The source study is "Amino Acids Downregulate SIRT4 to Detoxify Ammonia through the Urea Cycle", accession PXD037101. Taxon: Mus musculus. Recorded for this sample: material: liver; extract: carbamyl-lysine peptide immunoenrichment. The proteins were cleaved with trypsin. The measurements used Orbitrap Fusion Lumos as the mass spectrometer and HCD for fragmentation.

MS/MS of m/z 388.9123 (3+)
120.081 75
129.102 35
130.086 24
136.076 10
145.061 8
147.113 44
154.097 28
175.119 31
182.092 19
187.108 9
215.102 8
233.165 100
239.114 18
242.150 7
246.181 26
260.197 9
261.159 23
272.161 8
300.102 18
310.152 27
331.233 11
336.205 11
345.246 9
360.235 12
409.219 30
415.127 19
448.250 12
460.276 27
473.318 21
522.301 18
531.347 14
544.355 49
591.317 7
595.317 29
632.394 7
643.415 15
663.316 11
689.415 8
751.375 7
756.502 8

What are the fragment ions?
* 175.119 = y1
* 239.114 = b2
* 310.152 = b3
* 360.235 = y2
* 409.219 = b4
* 473.318 = y3
* 522.301 = b5
* 544.355 = y4
* 643.415 = y5
* 756.502 = y6

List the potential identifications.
{"THAVLVALK(+57.02)R": "good"}

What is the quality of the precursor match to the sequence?
The m/z calculates to 388.9119, so the error is +1.0 ppm.

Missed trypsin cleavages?
Zero missed sites.